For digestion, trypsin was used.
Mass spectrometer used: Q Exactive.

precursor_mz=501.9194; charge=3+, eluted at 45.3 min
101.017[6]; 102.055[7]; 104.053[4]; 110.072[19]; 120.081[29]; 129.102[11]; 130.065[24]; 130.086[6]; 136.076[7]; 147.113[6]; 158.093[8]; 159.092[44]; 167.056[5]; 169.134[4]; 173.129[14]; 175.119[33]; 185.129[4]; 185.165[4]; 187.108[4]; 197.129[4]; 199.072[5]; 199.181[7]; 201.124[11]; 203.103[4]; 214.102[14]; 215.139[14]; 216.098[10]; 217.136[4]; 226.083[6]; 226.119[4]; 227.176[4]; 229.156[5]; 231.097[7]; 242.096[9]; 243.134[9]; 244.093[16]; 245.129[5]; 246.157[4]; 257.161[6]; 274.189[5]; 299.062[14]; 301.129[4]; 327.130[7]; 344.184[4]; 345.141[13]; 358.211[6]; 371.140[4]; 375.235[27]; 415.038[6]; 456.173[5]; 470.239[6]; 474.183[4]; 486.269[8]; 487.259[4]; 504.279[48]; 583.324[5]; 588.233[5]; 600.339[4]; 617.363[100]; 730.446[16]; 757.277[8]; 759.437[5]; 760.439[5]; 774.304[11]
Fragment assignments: y1 +R 175.119, y2 +V 274.189, y3 +T 375.235, y4 +E 504.279, y5 +L 617.363, y6 +L 730.446, b2 +NE 244.093, b3 +T 345.141, b4 +E 474.183, b5 +N 588.233, b6 +W 774.304, y1-NH3 158.093, y2-NH3 257.161, y3-NH3 358.211, y4-H2O 486.269, y5-NH3 600.339, b2-H2O 226.083, b3-H2O 327.130, b4-H2O 456.173, b6-NH3 757.277, a2 216.098, int(TV-CO) 173.129, int(LL-CO) 199.181, int(TV) 201.124, int(ET-CO) 203.103, int(LE-CO) 215.139, int(LL) 227.176, int(ET) 231.097, int(LE) 243.134, int(NW) 301.129, int(LET) 344.184, immonium E 102.055, immonium W 159.092
Best candidate: NETENWLLETVR, high
Modified residues: none
Calculated monoisotopic mass: 1502.7365 Da
Explained intensity: 67%
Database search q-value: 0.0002
Observed mass: 1502.736 Da